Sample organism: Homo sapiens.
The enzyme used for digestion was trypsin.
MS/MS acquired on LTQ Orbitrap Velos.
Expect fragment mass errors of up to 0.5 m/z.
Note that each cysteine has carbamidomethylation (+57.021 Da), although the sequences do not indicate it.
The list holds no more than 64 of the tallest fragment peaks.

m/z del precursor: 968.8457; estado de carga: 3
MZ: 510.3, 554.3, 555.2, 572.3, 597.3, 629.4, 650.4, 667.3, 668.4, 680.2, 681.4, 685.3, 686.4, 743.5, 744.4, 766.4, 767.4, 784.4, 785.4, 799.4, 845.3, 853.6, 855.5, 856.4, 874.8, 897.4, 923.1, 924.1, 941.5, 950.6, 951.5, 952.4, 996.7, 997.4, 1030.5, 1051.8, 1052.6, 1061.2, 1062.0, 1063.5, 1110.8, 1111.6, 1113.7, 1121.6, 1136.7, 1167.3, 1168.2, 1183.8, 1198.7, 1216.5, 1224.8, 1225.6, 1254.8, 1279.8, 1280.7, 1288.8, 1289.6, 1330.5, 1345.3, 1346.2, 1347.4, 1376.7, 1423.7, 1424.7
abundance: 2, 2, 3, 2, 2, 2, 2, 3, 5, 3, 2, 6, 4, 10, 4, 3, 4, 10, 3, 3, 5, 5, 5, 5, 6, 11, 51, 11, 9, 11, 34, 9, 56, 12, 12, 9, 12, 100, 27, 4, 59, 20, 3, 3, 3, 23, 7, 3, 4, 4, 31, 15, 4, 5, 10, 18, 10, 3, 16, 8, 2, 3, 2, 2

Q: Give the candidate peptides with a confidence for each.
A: SQLQDLVEFPYVNLHNEVVGIIESR[+6.0201]
Confidence in the match: confident, 99%

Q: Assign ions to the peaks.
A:
ion	m/z
y_4+	510.3
b_5-H2O+	554.3
b_5-NH3+	555.2
b_5+	572.3
b_6-H2O+	667.3
b_6-NH3+	668.4
b_6+	685.3
y_13++	743.5
b_7-H2O+	766.4
b_7+	784.4
b_7+ M+1	785.4
y_23+++	897.4
y_16++	923.1
y_17++	996.7
y_18++	1061.2
b_18++	1063.5
y_19++	1110.8
y_10+	1121.6
y_20++	1167.3
y_21++	1224.8
b_22++	1254.8
y_22++	1288.8
y_23++	1345.3

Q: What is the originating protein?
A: Nuclear pore complex protein Nup160 (NUP160, Q12769), residues 1045 to 1069.

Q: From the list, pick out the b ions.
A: b5, b6, b7, b18 and b22.

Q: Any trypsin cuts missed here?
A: No site was missed.